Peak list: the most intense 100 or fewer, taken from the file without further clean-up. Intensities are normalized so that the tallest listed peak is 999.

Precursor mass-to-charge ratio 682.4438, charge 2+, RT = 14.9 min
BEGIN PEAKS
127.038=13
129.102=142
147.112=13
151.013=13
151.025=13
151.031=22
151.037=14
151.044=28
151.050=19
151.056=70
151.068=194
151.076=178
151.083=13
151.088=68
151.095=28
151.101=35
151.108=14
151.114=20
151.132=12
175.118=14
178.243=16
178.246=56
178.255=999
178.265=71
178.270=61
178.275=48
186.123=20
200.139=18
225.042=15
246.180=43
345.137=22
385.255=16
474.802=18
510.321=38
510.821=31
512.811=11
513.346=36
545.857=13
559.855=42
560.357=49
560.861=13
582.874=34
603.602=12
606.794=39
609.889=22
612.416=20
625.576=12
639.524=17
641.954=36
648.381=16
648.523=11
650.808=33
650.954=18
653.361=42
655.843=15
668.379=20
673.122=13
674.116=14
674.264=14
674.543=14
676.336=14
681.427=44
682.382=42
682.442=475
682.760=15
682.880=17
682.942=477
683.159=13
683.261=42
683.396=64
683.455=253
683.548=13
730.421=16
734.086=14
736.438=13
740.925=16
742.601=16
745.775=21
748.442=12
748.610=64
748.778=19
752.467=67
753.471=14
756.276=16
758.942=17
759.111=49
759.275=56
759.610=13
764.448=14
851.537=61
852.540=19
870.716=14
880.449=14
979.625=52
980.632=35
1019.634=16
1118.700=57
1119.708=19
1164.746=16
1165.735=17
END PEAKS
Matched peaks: 147.112 (y1 +K), 246.180 (y2 +V), 752.467 (y8), 979.625 (y10 +KV), 1164.746 (y12 +GK), 582.874 (y12²⁺), 200.139 (b2 +AK), 385.255 (b4 +GK), 513.346 (b5 +K), 612.416 (b6 +V), 851.537 (b9 +APA), 474.802 (b10²⁺ +P), 1019.634 (b11 +A), 510.321 (b11²⁺), 1118.700 (b12 +V), 559.855 (b12²⁺), 129.102 (y1-H2O), 545.857 (y11-NH3²⁺), 682.442 (p²⁺), 510.821 (b11²⁺ isotope), 560.357 (b12²⁺ isotope), 560.861 (b12²⁺ 2nd isotope), 682.942 (p²⁺ isotope), 753.471 (y8 isotope), 852.540 (b9 isotope), 980.632 (y10 isotope), 1119.708 (b12 isotope)
Peptide call: AKGKKVAPAPAVVK (very high)
Modifications: none
Chemical formula: C63H114N18O15
Explained intensity: 35%
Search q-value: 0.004
Protein: Large ribosomal subunit protein eL8 (RPL7A, P62424)
Location: 7-20
Precursor neutral mass: 1362.873 Da

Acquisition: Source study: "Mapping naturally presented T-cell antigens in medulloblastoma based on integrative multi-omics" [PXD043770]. Species sampled: Homo sapiens. The sample: material: brain tumor tissue; clinical group: medulloblastoma; extract: HLA class II immunoprecipitation (Tü39 and L243). Enzyme field: none; sample not digested. Instrument used: Orbitrap Fusion Lumos. Fragmentation used: HCD.